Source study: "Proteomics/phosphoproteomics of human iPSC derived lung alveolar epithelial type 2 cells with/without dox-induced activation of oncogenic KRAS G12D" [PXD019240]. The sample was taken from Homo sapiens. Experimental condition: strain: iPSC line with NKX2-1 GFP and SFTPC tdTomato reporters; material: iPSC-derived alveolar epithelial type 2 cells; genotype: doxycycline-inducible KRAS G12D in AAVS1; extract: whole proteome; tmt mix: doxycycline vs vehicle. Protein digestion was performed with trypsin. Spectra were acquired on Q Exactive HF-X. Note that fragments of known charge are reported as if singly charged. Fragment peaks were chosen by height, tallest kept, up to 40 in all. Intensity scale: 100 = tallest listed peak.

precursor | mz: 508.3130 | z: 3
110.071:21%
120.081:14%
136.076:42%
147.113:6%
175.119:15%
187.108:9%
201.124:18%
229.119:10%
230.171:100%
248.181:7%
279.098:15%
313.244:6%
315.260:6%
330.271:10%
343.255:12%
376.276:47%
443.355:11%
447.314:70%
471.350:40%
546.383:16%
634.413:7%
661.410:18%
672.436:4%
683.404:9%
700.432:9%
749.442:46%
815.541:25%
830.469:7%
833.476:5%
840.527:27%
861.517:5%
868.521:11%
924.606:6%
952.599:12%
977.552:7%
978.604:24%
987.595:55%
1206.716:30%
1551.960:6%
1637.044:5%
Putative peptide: K(tmt)LYDIDVAK(tmt)
Posterior probability: 95%
Modified residues: a TMT 6/10/11-plex tag on K1 and a TMT 6/10/11-plex tag on K9
Molecular formula: C65[13C]8H121N13[15N]2O19
Calculated monoisotopic mass: 1521.9172 Da
Mass error: -0.0 ppm
Intensity explained: 52%
Bond coverage: 7 of 8
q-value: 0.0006
Organism: Homo sapiens
Precursor neutral mass: 1521.917 Da
Order not shown by the fragments: K1-L2
Peaks accounted for:
y1	376.276
y2	447.314
y3	546.383
y4	661.410
b2	471.350
b3	634.413
b4	749.442
b6	977.552
a1	330.271
a2	443.355
immonium Y	136.076
whole tag	230.171